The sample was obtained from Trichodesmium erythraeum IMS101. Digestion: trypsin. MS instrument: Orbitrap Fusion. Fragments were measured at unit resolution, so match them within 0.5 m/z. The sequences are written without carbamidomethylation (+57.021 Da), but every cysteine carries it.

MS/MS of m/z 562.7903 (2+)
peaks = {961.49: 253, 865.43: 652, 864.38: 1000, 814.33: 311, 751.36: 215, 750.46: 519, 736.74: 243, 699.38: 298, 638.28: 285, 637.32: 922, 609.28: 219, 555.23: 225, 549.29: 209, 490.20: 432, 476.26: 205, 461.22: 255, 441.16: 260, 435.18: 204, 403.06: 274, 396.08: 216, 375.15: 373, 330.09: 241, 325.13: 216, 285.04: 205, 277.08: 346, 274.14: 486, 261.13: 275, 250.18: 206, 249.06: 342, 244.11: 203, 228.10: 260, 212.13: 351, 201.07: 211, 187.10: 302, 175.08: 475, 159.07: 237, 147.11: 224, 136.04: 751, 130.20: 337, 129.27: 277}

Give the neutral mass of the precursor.
1123.566 Da, the result of (m/z minus 1.00728) times 2.

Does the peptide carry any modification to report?
The answer is no.

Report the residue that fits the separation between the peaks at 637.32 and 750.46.
Observed difference: 113.14. Matching residue: leucine or isoleucine (L/I). Residue mass: 113.08.

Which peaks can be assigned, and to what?
  175.08 y1
  244.11 b2-NH3
  261.13 b2
  274.14 y2
  375.15 b3
  403.06 y3
  490.20 y4
  637.32 y5
  638.28 y5 iso1
  750.46 y6
  751.36 y6 iso1
  864.38 y7
  865.43 y7 iso1
  961.49 y8

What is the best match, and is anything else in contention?
YPNLFSEVR, 99%

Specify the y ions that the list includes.
y1, y2, y3, y4, y5, y6, y7 and y8.